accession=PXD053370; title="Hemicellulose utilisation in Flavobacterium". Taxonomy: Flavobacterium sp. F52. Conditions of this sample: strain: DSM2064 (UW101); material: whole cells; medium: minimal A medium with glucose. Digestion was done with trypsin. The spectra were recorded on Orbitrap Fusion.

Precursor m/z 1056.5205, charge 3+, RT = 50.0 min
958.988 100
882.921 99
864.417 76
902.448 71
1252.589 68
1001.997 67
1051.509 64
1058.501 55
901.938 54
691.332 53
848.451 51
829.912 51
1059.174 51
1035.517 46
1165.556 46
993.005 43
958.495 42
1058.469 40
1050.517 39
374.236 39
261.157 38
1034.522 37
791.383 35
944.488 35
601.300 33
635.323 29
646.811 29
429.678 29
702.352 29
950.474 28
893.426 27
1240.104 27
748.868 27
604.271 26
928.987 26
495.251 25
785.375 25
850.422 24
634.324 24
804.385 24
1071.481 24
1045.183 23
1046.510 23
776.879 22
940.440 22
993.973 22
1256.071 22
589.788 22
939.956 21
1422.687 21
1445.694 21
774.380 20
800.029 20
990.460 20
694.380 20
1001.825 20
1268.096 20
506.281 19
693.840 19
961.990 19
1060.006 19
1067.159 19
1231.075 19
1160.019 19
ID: IEFDSVIKDELNPSSAGLSMGETIEMINK
Probability: 90%
Alternatives: none found
Chemical formula: C136H223N33O49S2
Error: -0.5 ppm
Matched intensity: 46%
Bonds covered: 12 of 28
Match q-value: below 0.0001
Order not shown by the fragments: I1-V6, I7-L11, P13-A16, G21-E22, T23-I24, E25-M26, N28-K29
Matched peaks: 261.157 [y2], 374.236 [y3], 634.324 [y5], 691.332 [b6], 693.840 [b12-NH3 2+], 702.352 [b12 2+], 848.451 [y7], 864.417 [b16-H2O 2+], 882.921 [y17 2+], 893.426 [b17-NH3 2+], 901.938 [b17 2+], 939.956 [y18 2+], 958.495 [b18 2+], 993.005 [b19-H2O 2+], 1001.997 [b19 2+], 1034.522 [y9], 1035.517 [y9 iso1], 1050.517 [parent-H2O 3+], 1058.501 [b20-H2O 2+], 1165.556 [y10], 1252.589 [y11], 1422.687 [y13], 1445.694 [b27-NH3 2+]